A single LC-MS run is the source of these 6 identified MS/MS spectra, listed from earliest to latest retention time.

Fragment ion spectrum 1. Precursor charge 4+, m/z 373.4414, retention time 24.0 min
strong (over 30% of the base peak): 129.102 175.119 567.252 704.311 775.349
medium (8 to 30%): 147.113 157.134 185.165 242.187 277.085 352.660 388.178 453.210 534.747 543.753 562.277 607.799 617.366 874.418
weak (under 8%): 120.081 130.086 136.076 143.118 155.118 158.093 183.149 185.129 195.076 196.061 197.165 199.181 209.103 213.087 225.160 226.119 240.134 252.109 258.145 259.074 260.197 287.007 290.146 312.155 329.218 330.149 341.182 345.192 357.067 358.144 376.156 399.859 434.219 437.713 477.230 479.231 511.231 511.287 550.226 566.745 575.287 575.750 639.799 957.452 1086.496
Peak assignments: 175.119 [y(1) +R]; 290.146 [y(2) +D]; 453.210 [y(3) +Y]; 567.252 [y(4) +N]; 704.311 [y(5) +H]; 352.660 [y(5)(2+)]; 775.349 [y(6) +A]; 388.178 [y(6)(2+)]; 874.418 [y(7) +V]; 437.713 [y(7)(2+)]; 511.231 [y(8)(2+) +M[Oxidation]]; 575.750 [y(9)(2+) +E]; 639.799 [y(10)(2+) +K]; 158.093 [y(1)-17]; 550.226 [y(4)-17]; 957.452 [y(8)-64]; 479.231 [y(8)-64(2+)]; 1086.496 [y(9)-64]; 543.753 [y(9)-64(2+)]; 566.745 [y(9)-18(2+)]; 607.799 [y(10)-64(2+)]; 185.165 [a(2)]; 209.103 [internal AH]; 240.134 [internal KE-18]; 242.187 [internal LK]; 252.109 [internal HN]; 258.145 [internal KE]; 259.074 [internal EM[Oxidation]-18]; 277.085 [internal EM[Oxidation]]; 358.144 [internal EM[Oxidation]V-18]; 376.156 [internal EM[Oxidation]V]; 136.076 [immonium Y]
Interpretation: VLKEM[Oxidation]VAHNYDR (near certain)
Formula: C64H103N19O20S; Mass error: +1.2 ppm

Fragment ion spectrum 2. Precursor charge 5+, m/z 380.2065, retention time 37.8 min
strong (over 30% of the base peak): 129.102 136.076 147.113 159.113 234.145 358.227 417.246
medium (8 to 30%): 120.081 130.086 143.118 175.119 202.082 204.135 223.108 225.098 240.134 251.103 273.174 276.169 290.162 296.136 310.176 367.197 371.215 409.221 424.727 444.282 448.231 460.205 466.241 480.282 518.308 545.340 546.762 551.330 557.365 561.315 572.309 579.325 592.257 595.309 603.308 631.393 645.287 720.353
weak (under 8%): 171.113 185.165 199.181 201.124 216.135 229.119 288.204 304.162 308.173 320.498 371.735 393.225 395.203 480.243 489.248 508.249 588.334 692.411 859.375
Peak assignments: 147.113 [y(1) +K]; 234.145 [y(2) +S]; 592.257 [y(5) +DQD]; 720.353 [y(6) +K]; 424.727 [y(7)(2+) +K]; 489.248 [y(8)(2+) +E]; 546.762 [y(9)(2+) +D]; 603.308 [y(10)(2+) +L]; 595.309 [y(16)(3+)]; 171.113 [b(2) +LG]; 579.325 [b(6)]; 692.411 [b(7) +L]; 393.225 [b(11)(3+)]; 129.102 [y(1)-18]; 130.086 [y(1)-17]; 216.135 [y(2)-18]; 460.205 [y(4)-17]; 480.243 [y(8)-18(2+)]; 561.315 [b(6)-18]; 143.118 [a(2)]; 551.330 [a(6)]; 296.136 [internal HSA]; 308.173 [internal GIH]; 395.203 [internal GIHS]; 409.221 [internal IHSA]
Interpretation: LGIHSALLDEKKDQDSK (near certain)
Formula: C81H137N23O29; Mass error: +0.5 ppm

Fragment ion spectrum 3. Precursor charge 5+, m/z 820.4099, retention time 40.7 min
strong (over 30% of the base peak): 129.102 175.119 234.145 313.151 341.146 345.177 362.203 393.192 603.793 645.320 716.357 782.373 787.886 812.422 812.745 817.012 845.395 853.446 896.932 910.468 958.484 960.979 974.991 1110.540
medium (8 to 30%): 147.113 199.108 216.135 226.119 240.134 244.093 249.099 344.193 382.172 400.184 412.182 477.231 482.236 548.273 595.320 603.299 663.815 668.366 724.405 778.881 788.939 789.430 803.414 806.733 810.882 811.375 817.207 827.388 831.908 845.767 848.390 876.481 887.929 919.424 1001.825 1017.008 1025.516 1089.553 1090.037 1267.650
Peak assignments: 147.113 [y(1) +K]; 234.145 [y(2) +S]; 362.203 [y(3) +Q]; 477.231 [y(4) +D]; 548.273 [y(5) +A]; 645.320 [y(6) +P]; 716.357 [y(7) +A]; 845.395 [y(8) +E]; 958.484 [y(9) +L]; 782.373 [y(14)(2+)]; 831.908 [y(15)(2+) +V]; 216.135 [b(2) +KS]; 345.177 [b(3) +E]; 482.236 [b(4) +H]; 595.320 [b(5) +L]; 724.405 [b(13)(2+)]; 853.446 [b(15)(2+) +EE]; 910.468 [b(16)(2+) +N]; 974.991 [b(17)(2+) +E]; 1025.516 [b(18)(2+) +T]; 1089.553 [b(19)(2+) +Q]; 1267.650 [b(22)(2+) +KEV]; 129.102 [y(1)-18]; 344.193 [y(3)-18]; 827.388 [y(8)-18]; 603.299 [y(11)-18(2+)]; 603.793 [y(11)-17(2+)]; 1017.008 [b(18)-17(2+)]; 226.119 [internal PQ]; 240.134 [internal APA]; 244.093 [internal EN]; 341.146 [internal PQD]; 412.182 [internal PADQ]
Interpretation: KSEHLSVRPQTALEENETQKEVPQDQHLEAPADQSK with an M+1 precursor (very likely)
Formula: C172H278N52O64

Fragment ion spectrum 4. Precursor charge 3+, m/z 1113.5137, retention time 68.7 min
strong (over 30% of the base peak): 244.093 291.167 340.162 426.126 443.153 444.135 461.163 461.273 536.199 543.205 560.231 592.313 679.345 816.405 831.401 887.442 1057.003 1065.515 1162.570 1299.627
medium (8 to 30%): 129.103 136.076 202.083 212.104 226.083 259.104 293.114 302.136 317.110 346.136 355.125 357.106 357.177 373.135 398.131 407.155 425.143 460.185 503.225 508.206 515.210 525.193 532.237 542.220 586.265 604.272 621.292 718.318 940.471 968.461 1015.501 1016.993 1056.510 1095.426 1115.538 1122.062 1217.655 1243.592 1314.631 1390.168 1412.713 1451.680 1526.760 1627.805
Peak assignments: 291.167 [y(3) +GSK]; 461.273 [y(5) +GL]; 592.313 [y(6) +M]; 679.345 [y(7) +S]; 816.405 [y(8) +H]; 887.442 [y(9) +A]; 1015.501 [y(10) +Q]; 1162.570 [y(11) +F]; 1299.627 [y(12) +H]; 1412.713 [y(13) +L]; 1526.760 [y(14) +N]; 1627.805 [y(15) +T]; 1016.993 [y(19)(2+)]; 1065.515 [y(20)(2+) +P]; 1122.062 [y(21)(2+) +I]; 1243.592 [y(23)(2+) +NE]; 259.104 [b(3) +SGN]; 346.136 [b(4) +S]; 461.163 [b(5) +D]; 560.231 [b(6) +V]; 1095.426 [b(10)]; 129.103 [y(1)-18]; 1056.510 [y(20)-18(2+)]; 1057.003 [y(20)-17(2+)]; 443.153 [b(5)-18]; 444.135 [b(5)-17]; 542.220 [b(6)-18]; 543.205 [b(6)-17]; 532.237 [a(6)]; 202.083 [internal NS]; 212.104 [internal PGG]; 226.083 [internal EN-18]; 244.093 [internal EN]; 293.114 [internal YE]; 302.136 [internal SDV]; 317.110 [internal NSD]; 340.162 [internal PGGQ]; 355.125 [internal ENE-18]; 357.177 [internal NEI]; 373.135 [internal ENE]; 407.155 [internal YEN]; 503.225 [internal PGGQY]; 536.199 [internal YENE]; 604.272 [internal PGGQYT]; 136.076 [immonium Y]
Interpretation: SGNSDVYENEIPGGQYTNLHFQAHSMGLGSK with an M+1 precursor (very likely)
Formula: C143H213N41O50S

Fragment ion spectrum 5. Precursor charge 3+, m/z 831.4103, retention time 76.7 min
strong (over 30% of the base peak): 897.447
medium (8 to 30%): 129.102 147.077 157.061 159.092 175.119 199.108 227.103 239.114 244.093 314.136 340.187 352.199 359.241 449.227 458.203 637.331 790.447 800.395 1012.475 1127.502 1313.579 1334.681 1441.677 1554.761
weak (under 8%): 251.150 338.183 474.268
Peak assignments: 175.119 [y(1) +R]; 359.241 [y(3) +IA]; 474.268 [y(4) +D]; 637.331 [y(5) +Y]; 800.395 [y(6) +Y]; 897.447 [y(7) +P]; 449.227 [y(7)(2+)]; 1012.475 [y(8) +D]; 1127.502 [y(9) +D]; 1313.579 [y(10) +W]; 1441.677 [y(11) +K]; 1554.761 [y(12) +L]; 157.061 [b(2)-18]; 244.093 [b(3)-18]; 147.077 [a(2)]; 199.108 [internal PE-28]; 227.103 [internal PE]; 239.114 [internal TH]; 251.150 [internal HL]; 314.136 [internal SPE]; 338.183 [internal VTH]; 340.187 [internal PEL]; 352.199 [internal THL]; 159.092 [immonium W]
Interpretation: SSSPELVTHLKWDDPYYDIAR (near certain)
Formula: C113H166N28O36; Mass error: +2.9 ppm

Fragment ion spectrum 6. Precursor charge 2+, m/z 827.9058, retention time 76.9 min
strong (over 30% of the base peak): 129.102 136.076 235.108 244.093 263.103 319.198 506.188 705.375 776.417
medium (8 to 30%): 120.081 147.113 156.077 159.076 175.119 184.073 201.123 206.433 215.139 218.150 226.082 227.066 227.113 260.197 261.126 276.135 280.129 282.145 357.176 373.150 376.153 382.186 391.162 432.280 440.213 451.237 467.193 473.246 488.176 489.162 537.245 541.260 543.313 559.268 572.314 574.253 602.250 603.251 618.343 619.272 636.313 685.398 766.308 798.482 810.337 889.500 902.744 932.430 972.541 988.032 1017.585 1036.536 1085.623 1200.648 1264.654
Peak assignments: 147.113 [y(1) +K]; 218.150 [y(2) +A]; 319.198 [y(3) +T]; 432.280 [y(4) +L]; 618.343 [y(6) +GE]; 705.375 [y(7) +S]; 776.417 [y(8) +A]; 889.500 [y(9) +L]; 1036.536 [y(10) +M[Oxidation]]; 1264.654 [y(12) +DL]; 263.103 [b(2) +DF]; 391.162 [b(3) +Q]; 506.188 [b(4) +D]; 619.272 [b(5) +L]; 766.308 [b(6) +M[Oxidation]]; 129.102 [y(1)-18]; 201.123 [y(2)-17]; 543.313 [y(5)-18]; 972.541 [y(10)-64]; 1085.623 [y(11)-64]; 1200.648 [y(12)-64]; 373.150 [b(3)-18]; 488.176 [b(4)-18]; 489.162 [b(4)-17]; 602.250 [b(5)-17]; 235.108 [a(2)]; 159.076 [internal AS]; 215.139 [internal LT]; 244.093 [internal QD]; 261.126 [internal LM[Oxidation]]; 276.135 [internal FQ]; 357.176 [internal QDL]; 376.153 [internal DLM[Oxidation]]; 120.081 [immonium F]
Interpretation: DFQDLM[Oxidation]LASGELTAK (near certain)
Formula: C71H115N17O26S; Mass error: +3.1 ppm

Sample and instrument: Sample origin: Homo sapiens. Experimental condition: clinical group: histologically normal; time: fetal; material: liver; extract: basic reversed-phase peptide fractionation; method: basic reversed-phase fractionation, LTQ Orbitrap Elite; fraction: 12. Digestion: trypsin. Precursors were fragmented using HCD.